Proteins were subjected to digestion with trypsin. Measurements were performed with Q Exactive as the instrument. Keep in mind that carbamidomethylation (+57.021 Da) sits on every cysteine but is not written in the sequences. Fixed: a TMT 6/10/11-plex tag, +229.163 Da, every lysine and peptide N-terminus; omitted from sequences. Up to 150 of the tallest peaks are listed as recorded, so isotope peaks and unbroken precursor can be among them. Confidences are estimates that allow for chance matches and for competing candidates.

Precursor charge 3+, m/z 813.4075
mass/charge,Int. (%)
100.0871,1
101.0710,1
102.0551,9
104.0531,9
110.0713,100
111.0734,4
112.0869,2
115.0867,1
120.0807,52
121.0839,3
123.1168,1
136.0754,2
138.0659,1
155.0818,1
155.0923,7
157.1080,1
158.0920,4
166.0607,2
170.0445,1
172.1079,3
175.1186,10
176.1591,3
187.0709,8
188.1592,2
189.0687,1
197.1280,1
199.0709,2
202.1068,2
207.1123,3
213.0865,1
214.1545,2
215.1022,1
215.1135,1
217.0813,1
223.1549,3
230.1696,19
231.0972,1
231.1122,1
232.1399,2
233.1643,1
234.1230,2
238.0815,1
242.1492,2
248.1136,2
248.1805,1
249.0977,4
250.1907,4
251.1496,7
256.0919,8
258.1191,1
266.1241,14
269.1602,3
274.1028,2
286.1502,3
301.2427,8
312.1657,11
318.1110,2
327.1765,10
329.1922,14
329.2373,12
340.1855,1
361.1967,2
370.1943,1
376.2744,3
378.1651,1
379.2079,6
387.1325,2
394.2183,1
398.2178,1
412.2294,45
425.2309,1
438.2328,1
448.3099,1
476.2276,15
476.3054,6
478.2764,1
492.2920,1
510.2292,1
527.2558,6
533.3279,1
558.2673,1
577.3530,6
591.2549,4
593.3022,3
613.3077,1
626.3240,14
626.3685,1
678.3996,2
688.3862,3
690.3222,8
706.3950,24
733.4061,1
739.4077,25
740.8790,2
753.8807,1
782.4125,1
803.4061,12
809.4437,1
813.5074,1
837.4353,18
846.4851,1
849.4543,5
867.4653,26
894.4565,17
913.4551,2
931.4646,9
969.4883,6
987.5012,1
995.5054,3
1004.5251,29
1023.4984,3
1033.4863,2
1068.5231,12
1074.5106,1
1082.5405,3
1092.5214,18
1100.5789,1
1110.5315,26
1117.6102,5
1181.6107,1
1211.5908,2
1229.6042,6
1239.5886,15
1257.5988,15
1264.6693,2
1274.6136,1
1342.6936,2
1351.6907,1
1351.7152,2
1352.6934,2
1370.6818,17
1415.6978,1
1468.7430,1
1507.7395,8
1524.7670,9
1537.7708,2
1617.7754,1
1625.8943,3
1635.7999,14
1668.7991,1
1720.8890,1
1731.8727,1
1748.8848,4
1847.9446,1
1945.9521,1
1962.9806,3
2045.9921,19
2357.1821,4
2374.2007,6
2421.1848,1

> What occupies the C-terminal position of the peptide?
The residue is arginine (R).

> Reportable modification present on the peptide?
Yes. On the peptide: oxidation on M16.

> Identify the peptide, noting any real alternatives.
VFTEMGESFLHQIVDM[Oxidation]PGR
How sure: near certain

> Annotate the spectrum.
110.0713 is H immonium | 120.0807 is F immonium | 412.2294 is y4-CH4SO | 1004.5251 is y9-CH4SO | 1110.5315 is b8 | 867.4653 is y8-CH4SO | 739.4077 is y7-CH4SO | 706.3950 is b4 | 230.1696 is cleaved tag | 1092.5214 is b8-H2O | 837.4353 is b5 | 1370.6818 is b10 | 894.4565 is b6 | 1257.5988 is b9 | 476.2276 is y4 | 1239.5886 is b9-H2O | 626.3240 is y6-CH4SO | 266.1241 is internal-HQ | 1635.7999 is b12 | 329.1922 is y3 | 803.4061 is y7 | 329.2373 is b1 | 1068.5231 is y9 | 312.1657 is y3-NH3 | 175.1186 is y1 | 931.4646 is y8 | 104.0531 is M immonium | 102.0551 is E immonium | 690.3222 is y6 | 301.2427 is a1 | 256.0919 is internal-GES-H2O | 187.0709 is internal-GE | 1507.7395 is b11 | 251.1496 is internal-LH | 1229.6042 is a9 | 476.3054 is b2 | 379.2079 is internal-LHQ | 527.2558 is y5-CH4SO | 577.3530 is b3 | 1117.6102 is y10-CH4SO | 591.2549 is y5 | 1748.8848 is b13 | 111.0734 is H immonium 13C | 158.0920 is y1-NH3 | 995.5054 is a7 | 223.1549 is internal-LH-CO | 1082.5405 is a8 | 1962.9806 is b15 | 1023.4984 is b7 | 121.0839 is F immonium 13C | 688.3862 is b4-H2O | 112.0869 is R-NH3 immonium | 214.1545 is internal-QI-CO | 678.3996 is a4 | 199.0709 is internal-ES-H2O | 1342.6936 is a10 | 318.1110 is internal-EMG | 274.1028 is internal-GES | 1537.7708 is y14-CH4SO | 1351.7152 is y12-CH4SO | 232.1399 is y2 | 242.1492 is internal-QI | 913.4551 is y8-H2O | 1264.6693 is y11-CH4SO | 448.3099 is a2 | 478.2764 is internal-HQIV | 155.0818 is internal-PG | 1720.8890 is a13 | 189.0687 is internal-MG | 1945.9521 is b15-NH3 | 1181.6107 is y10 | 101.0710 is Q immonium | 1415.6978 is y12 | 398.2178 is internal-FLH | 157.1080 is y1-H2O | 1847.9446 is b14 | 215.1135 is y2-NH3 | 231.0972 is internal-TE | 217.0813 is internal-ES | 492.2920 is internal-LHQI | 1617.7754 is b12-H2O | 809.4437 is a5 | 378.1651 is internal-FTE | 215.1022 is internal-VD | 213.0865 is internal-TE-H2O

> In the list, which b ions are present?
b1, b2, b3, b4, b5, b6, b7, b8, b9, b10, b11, b12, b13, b14 and b15.

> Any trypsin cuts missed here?
Missed cleavages: none.

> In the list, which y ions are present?
y1, y2, y3, y4, y5, y6, y7, y8, y9, y10 and y12.